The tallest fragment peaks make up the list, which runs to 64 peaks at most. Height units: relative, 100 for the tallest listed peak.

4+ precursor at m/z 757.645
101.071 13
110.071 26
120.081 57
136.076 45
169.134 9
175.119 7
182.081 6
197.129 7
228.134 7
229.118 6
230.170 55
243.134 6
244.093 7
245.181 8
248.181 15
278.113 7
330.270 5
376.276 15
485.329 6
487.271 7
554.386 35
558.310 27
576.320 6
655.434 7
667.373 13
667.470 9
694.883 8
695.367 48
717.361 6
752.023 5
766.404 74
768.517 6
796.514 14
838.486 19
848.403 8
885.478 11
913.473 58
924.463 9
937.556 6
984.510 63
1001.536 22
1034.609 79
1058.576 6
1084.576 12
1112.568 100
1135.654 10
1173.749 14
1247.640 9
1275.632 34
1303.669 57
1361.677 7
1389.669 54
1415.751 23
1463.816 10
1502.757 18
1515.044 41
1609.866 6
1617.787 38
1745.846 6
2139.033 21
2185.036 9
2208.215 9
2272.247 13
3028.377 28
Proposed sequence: [+229.1629]-EGAAHAFAQYNLDQFTPVK[+229.1629]IEGY, 99%
Modified residues: a TMT 6/10/11-plex tag on the N-terminus and a TMT 6/10/11-plex tag on K19 | Formula: C134[13C]8H209N31[15N]2O40 | Bond coverage: 17 of 22 | Order taken from the database: E1-A3, K19-G22
Annotated peaks:
| m/z | ion |
|---|---|
| 1112.568 | b9 |
| 1034.609 | y7 |
| 766.404 | b6 |
| 984.510 | b8 |
| 913.473 | b7 |
| 120.081 | F immonium |
| 230.170 | tag ion |
| 1389.669 | b11 |
| 695.367 | b5 |
| 136.076 | Y immonium |
| 1617.787 | b13 |
| 554.386 | int(PVK[+229.1629]) |
| 1275.632 | b10 |
| 558.310 | b4 |
| 110.071 | H immonium |
| 838.486 | y5 |
| 1502.757 | b12 |
| 796.514 | int(PVK[+229.1629]IE) |
| 101.071 | Q immonium |
| 667.373 | a5 |
| 1084.576 | a9 |
| 885.478 | a7 |
| 1135.654 | y8 |
| 1247.640 | a10 |
| 169.134 | int(PV-28) |
| 667.470 | int(PVK[+229.1629]I) |
| 244.093 | int(DQ) |
| 1361.677 | a11 |
| 655.434 | int(TPVK[+229.1629]) |
| 278.113 | int(YN) |
| 487.271 | b3 |
| 228.134 | int(NL) |
| 197.129 | int(PV) |
| 182.081 | y1 |
| 1745.846 | b14 |
| 937.556 | y6 |
| 243.134 | int(IE) |
| 229.118 | int(LD) |

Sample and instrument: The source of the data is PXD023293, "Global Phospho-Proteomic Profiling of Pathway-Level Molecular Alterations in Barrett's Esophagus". The sample was taken from Homo sapiens. Sample details: material: esophageal biopsy; multiplexed: Barrett's esophagus, paired adjacent normal and non-Barrett's control biopsies. Proteolysis was carried out with trypsin. The data come from Q Exactive HF-X. Charge deconvolution was applied to those fragments whose charge was readable.